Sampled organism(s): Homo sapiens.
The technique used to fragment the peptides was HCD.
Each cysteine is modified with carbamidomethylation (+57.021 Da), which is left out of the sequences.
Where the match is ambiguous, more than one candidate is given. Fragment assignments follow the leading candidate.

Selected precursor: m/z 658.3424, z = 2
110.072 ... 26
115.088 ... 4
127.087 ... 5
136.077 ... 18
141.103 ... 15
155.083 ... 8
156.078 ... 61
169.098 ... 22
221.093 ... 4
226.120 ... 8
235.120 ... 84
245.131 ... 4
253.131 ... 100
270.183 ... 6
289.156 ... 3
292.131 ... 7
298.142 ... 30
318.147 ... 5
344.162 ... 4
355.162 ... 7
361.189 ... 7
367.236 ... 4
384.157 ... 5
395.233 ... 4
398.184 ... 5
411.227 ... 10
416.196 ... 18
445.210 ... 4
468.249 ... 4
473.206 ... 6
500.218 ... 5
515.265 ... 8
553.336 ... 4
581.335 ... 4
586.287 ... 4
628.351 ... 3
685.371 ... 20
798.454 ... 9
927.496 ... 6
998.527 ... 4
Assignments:
156.08: y1
253.13: y2
416.20: y3
515.27: y4
628.35: y5
685.37: y6
798.45: y7
927.50: y8
221.09: b2
318.15: b3
235.12: y2-H2O
398.18: y3-H2O
500.22: b5-H2O
127.09: internal GP-CO
141.10: internal PA-CO
155.08: internal GP
169.10: internal PA
226.12: internal GPA
270.18: internal GLV
298.14: internal PAE
355.16: internal GPAE
411.23: internal PAEL
468.25: internal PAELG
581.34: internal PAELGL
110.07: imm H
136.08: imm Y
Peptide: YGPAELGLVYPH
Assignment confidence: very high, 99%
Mods: none
Calculated monoisotopic mass: 1314.6608 Da
Precursor error: +7.1 ppm
Share of listed intensity explained: 88%
Cleavages seen: 10 of 11
Precursor neutral mass: 1314.670 Da
Stretches of unproven order: Y1-G2